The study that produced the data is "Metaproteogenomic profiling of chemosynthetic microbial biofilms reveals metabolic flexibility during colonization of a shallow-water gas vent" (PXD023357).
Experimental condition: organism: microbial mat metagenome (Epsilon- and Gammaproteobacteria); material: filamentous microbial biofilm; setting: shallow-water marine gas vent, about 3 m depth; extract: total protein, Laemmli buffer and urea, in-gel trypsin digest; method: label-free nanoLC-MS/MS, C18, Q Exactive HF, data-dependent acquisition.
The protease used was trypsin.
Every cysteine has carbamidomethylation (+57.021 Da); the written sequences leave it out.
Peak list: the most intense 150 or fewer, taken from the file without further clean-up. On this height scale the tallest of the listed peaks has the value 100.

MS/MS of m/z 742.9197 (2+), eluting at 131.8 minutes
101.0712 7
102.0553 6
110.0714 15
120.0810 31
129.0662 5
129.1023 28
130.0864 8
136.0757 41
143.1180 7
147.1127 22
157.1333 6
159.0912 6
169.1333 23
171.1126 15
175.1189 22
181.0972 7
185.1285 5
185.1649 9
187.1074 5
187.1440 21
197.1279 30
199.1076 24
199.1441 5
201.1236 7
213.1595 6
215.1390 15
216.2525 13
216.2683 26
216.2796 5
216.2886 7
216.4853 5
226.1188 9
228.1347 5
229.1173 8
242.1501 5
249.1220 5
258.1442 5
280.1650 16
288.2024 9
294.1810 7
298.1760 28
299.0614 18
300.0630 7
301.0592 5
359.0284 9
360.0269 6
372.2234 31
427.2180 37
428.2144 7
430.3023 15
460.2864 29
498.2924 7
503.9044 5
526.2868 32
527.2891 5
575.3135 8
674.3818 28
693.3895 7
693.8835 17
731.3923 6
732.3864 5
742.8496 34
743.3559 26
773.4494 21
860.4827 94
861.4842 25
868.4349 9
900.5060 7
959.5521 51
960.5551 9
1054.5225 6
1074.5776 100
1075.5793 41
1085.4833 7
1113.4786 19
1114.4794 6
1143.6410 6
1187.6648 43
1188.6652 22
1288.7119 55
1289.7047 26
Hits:
- VPTIDVSVVDLTAR (almost certain, 99%)
Modified residues: none
Formula: C65H113N17O22
Calculated mass: 1483.8246 Da
Precursor error: +0.2 ppm
Explained intensity: 61%
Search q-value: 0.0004
Measured neutral mass: 1483.825 Da
Residues the ladder does not order: L11-A13
Ions assigned:
169.1333: a2
171.1126: internal-PT-CO
175.1189: y1
181.0972: internal-PT-H2O
187.1074: internal-VS
187.1440: internal-TI-CO
197.1279: b2
199.1076: internal-PT
199.1441: internal-VV
201.1236: internal-ID-CO
215.1390: internal-TI
229.1173: internal-ID
280.1650: b3-H2O
298.1760: b3
427.2180: internal-PTID
460.2864: y4
498.2924: a5
526.2868: b5
527.2891: b5 iso1
575.3135: y5
674.3818: y6
693.3895: y13 2+
773.4494: y7
860.4827: y8
861.4842: y8 iso1
959.5521: y9
960.5551: y9 iso1
1074.5776: y10
1075.5793: y10 iso1
1187.6648: y11
1188.6652: y11 iso1
1288.7119: y12
1289.7047: y12 iso1